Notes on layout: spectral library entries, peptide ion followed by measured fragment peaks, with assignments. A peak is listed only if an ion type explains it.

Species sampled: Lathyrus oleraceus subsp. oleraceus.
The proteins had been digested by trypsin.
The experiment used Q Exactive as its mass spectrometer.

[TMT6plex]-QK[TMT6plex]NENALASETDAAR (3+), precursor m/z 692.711
1072.615 1000 <b5>, 230.170 997 <whole tag>, 1143.652 806 <b6>, 317.193 666 <y3>, 175.119 557 <y1>, 1256.739 449 <b7>, 958.573 426 <b4>, 1115.656 424 <a6>,
1327.775 370 <b8>, 2076.112 282 <precursor>, 1044.622 241 <a5>, 820.381 184 <y8>, 533.269 182 <y5>, 158.092 155 <y1-NH3>, 749.343 152 <y7>, 358.228 121 <b1>,
229.130 110 <y2-NH3>, 933.461 106 <y9>, 330.234 105 <a1>, 415.270 85 <b3^2+>, 1004.507 85 <y10>, 707.909 83 <b9^2+>, 662.309 75 <y6>, 698.899 70 <b9-H2O^2+>,
358.248 54 <b2^2+>
Certainty: firm

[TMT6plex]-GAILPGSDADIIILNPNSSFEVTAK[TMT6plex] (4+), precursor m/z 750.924
584.397 1000 <b4>, 1126.594 510 <b10>, 548.360 459 <y3>, 471.313 388 <b3>, 543.204 324 <internal-PGSDAD>, 447.313 315 <y2>, 376.275 310 <y1>, 357.140 163 <internal-PGSD>,
647.428 160 <y4>, 358.228 159 <b2>, 776.471 129 <y5>, 212.103 126 <internal-NP>, 120.081 121 <imm(F)>, 230.170 120 <whole tag>, 299.135 68 <internal-PNS>, 1239.675 65 <b11>,
940.530 64 <b8>, 443.318 63 <a3>, 199.181 61 <internal-IL-CO>, 227.175 58 <internal-IL>, 556.402 52 <a4>, 738.476 51 <b6>, 923.539 44 <y6>, 201.123 44 <internal-VT>,
330.233 42 <a2>, 242.113 39 <internal-PGS>, 825.503 35 <b7>, 277.118 32 <internal-FE>, 281.124 31 <internal-PNS-H2O>, 155.082 30 <internal-PG>, 1097.604 29 <y8>, 1011.572 28 <b9>,
428.178 25 <internal-PGSDA>, 1108.585 25 <b10-H2O>, 229.118 22 <internal-DI>, 386.167 22 <internal-PNSS>, 302.098 21 <internal-DAD>, 184.108 21 <internal-NP-CO>, 758.460 21 <y5-H2O>, 228.134 19 <internal-LN>,
202.082 19 <internal-NS>, 342.202 18 <internal-DII>, 1308.690 18 <y10>
Certainty: firm

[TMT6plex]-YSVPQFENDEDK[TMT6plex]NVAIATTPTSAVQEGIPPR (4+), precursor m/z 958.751
579.333 1000 <b3>, 1251.670 624 <y12>, 369.224 585 <y3>, 230.170 534 <whole tag>, 480.266 395 <b2>, 2124.065 313 <b14>, 804.447 305 <b5>, 175.119 249 <y1>,
551.339 224 <a3>, 120.081 224 <imm(F)>, 352.198 217 <y3-NH3>, 539.329 207 <y5>, 2195.113 206 <b15>, 1098.049 193 <b15^2+>, 1053.569 133 <y10>, 393.233 127 <b1>,
561.325 124 <b3-H2O>, 1013.005 121 <b13^2+>, 226.119 102 <internal-PQ>, 1154.610 85 <y11>, 796.431 84 <y7>, 199.108 70 <internal-TP>, 895.498 69 <y8>, 357.176 65 <internal-VQE>,
171.113 62 <internal-VA>, 456.247 61 <internal-PTSAV>, 365.238 58 <a1>, 258.109 48 <internal-QE>, 462.254 47 <b2-H2O>, 136.076 43 <imm(Y)>, 315.130 43 <internal-QEG>, 181.097 43 <internal-TP-H2O>,
373.186 42 <internal-PQF>
Certainty: firm